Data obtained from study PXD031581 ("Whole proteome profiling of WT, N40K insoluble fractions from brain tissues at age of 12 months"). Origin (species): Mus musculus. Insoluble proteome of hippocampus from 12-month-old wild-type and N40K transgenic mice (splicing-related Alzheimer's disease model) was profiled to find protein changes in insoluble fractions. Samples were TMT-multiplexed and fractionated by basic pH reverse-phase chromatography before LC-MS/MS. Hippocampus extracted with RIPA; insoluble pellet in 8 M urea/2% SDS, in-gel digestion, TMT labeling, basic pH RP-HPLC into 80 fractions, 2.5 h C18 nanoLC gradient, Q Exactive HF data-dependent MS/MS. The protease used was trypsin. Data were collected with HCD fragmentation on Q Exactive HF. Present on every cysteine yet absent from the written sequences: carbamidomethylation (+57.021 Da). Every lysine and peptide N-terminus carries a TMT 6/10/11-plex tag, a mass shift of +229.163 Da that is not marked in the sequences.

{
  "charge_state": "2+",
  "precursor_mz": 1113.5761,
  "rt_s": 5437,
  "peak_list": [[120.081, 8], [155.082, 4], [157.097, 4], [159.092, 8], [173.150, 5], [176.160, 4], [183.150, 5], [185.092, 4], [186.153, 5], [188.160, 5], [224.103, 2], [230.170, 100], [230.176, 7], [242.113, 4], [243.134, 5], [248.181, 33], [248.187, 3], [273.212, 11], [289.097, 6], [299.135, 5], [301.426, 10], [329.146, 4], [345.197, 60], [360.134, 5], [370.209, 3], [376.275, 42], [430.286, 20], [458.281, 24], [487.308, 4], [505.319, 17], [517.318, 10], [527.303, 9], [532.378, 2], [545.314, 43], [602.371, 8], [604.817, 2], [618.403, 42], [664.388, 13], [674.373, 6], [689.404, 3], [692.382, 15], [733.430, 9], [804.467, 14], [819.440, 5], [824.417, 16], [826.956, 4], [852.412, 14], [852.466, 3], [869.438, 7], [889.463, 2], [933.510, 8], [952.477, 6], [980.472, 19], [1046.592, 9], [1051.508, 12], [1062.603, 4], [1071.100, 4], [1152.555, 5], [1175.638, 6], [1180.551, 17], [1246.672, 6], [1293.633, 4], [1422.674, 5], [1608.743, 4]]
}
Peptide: DLSFCQAELEADLEK
P(correct): 99%
Close rivals: nothing close
Modified residues: only the fixed ones | Molecular formula: C91[13C]8H158N20[15N]2O33S | Matched intensity: 78% | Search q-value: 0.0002 | Source protein: Sorbin and SH3 domain-containing protein 1 (Sorbs1, Q62417) | Protein positions: 374-388 | Protein's organism: Mus musculus | Observed mass: 2225.138 Da | Residues the ladder does not order: none
Fragment assignments:
120.081	F immonium
230.170	whole tag
243.134	internal EL
289.097	internal CQ
329.146	internal QAE
345.197	b1
360.134	internal CQA
376.275	y1
430.286	a2
458.281	b2
487.308	y2-H2O
505.319	y2
517.318	a3
527.303	b3-H2O
545.314	b3
618.403	y3
664.388	a4
674.373	b4-H2O
692.382	b4
733.430	y4
804.467	y5
824.417	a5
852.412	b5
933.510	y6
952.477	a6
980.472	b6
1046.592	y7
1051.508	b7
1152.555	a8
1175.638	y8
1180.551	b8
1246.672	y9
1293.633	b9
1422.674	b10
1608.743	b12